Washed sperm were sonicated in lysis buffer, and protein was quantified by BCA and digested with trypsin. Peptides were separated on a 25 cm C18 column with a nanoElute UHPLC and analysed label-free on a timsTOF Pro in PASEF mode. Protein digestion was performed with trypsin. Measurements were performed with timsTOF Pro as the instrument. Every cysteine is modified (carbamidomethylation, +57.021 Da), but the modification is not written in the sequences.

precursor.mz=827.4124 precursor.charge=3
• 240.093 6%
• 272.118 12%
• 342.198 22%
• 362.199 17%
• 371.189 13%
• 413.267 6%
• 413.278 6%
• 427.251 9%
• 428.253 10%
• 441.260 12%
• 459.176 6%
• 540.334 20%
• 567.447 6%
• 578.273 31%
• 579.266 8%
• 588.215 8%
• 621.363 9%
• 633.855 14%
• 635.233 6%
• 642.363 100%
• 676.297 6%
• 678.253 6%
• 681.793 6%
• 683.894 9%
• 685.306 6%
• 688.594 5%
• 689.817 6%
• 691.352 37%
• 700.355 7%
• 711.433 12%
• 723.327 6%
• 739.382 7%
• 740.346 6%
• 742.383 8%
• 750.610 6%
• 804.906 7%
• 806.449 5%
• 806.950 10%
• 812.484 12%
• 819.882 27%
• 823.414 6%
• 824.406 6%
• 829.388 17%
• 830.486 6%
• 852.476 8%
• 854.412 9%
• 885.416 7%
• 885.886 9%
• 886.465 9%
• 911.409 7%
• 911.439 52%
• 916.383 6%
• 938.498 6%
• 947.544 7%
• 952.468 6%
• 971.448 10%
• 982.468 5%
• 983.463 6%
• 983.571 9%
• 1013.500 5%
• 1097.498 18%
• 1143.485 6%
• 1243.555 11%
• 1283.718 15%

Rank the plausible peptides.
IIDVVK[Carbamyl]TGIEQGSDAGYLSESQK [90%]

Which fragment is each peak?
ion	m/z
y3	362.199
y5	578.273
y6	691.352
y7	854.412
y8	911.439
y9	982.468
y10	1097.498
y13^2	685.306
y17^2	885.416
b3	342.198
b4	441.260
b5	540.334
b6	711.433
b7	812.484
y13-H2O^2	676.297
b8-NH3	852.476
b16-H2O^2	804.906
int IEQ	371.189
int IDVV	427.251

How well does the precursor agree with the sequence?
Calculated m/z 827.4220 implies an error of -11.6 ppm.

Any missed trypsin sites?
Missed sites: 0.

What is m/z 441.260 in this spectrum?
m/z 441.260 is due to b4, that is, the first 4 residues (IIDV), charge 1+.